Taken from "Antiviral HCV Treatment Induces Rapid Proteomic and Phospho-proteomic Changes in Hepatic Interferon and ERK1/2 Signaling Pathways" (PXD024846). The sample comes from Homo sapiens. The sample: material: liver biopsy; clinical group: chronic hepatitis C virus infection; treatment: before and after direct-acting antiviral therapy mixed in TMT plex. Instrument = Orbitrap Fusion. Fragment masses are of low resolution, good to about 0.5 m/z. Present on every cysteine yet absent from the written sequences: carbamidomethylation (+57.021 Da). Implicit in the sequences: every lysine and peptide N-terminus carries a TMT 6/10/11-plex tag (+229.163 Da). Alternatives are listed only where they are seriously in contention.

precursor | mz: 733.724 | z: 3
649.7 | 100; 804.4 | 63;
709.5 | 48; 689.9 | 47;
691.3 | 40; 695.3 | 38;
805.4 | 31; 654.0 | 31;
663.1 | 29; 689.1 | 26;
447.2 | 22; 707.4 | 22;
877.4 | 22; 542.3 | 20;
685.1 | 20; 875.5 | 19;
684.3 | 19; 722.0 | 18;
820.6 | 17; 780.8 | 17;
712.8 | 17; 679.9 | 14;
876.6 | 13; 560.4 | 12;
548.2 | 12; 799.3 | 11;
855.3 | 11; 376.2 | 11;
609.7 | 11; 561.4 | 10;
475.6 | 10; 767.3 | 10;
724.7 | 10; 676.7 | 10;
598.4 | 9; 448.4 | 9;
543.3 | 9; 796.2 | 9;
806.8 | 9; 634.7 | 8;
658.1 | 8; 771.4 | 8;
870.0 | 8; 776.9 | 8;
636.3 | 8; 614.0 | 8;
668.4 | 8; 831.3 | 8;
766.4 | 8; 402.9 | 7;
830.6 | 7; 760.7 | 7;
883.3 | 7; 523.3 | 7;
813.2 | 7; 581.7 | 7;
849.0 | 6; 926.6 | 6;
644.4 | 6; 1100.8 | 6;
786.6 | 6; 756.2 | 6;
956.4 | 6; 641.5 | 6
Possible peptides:
1. RSS[+79.9663]PTQETQAPFIAK [0.75]
2. RS[+79.9663]SPTQETQAPFIAK [0.20]
Measured neutral mass: 2198.150 Da
Ions assigned for the first candidate:
649.7 | 100 (b10-H3PO4++); 804.4 | 63 (y5+);
709.5 | 48 (?); 689.9 | 47 (?);
691.3 | 40 (?); 695.3 | 38 (?);
805.4 | 31 (y5+ isotope); 654.0 | 31 (b9-H2O++);
663.1 | 29 (?); 689.1 | 26 (?);
447.2 | 22 (y2+); 707.4 | 22 (y4+);
877.4 | 22 (?); 542.3 | 20 (y3-H2O+ or b3-H3PO4+);
685.1 | 20 (?); 875.5 | 19 (y6+);
684.3 | 19 (?); 722.0 | 18 (?);
820.6 | 17 (b12++); 780.8 | 17 (y12++);
712.8 | 17 (?); 679.9 | 14 (?);
876.6 | 13 (y6+ isotope); 560.4 | 12 (y3+);
548.2 | 12 (b7++); 799.3 | 11 (?);
855.3 | 11 (?); 376.2 | 11 (y1+);
609.7 | 11 (?); 561.4 | 10 (?);
475.6 | 10 (?); 767.3 | 10 (?);
724.7 | 10 (?); 676.7 | 10 (?);
598.4 | 9 (?); 448.4 | 9 (?);
543.3 | 9 (?); 796.2 | 9 (?);
806.8 | 9 (?); 634.7 | 8 (?);
658.1 | 8 (?); 771.4 | 8 (b12-H3PO4++ or y12-H2O++);
870.0 | 8 (?); 776.9 | 8 (?);
636.3 | 8 (?); 614.0 | 8 (b9-H3PO4++);
668.4 | 8 (?); 831.3 | 8 (?);
766.4 | 8 (?); 402.9 | 7 (y5++);
830.6 | 7 (?); 760.7 | 7 (?);
883.3 | 7 (?); 523.3 | 7 (?);
813.2 | 7 (?); 581.7 | 7 (?);
849.0 | 6 (?); 926.6 | 6 (?);
644.4 | 6 (?); 1100.8 | 6 (?);
786.6 | 6 (?); 756.2 | 6 (?);
956.4 | 6 (?); 641.5 | 6 (?)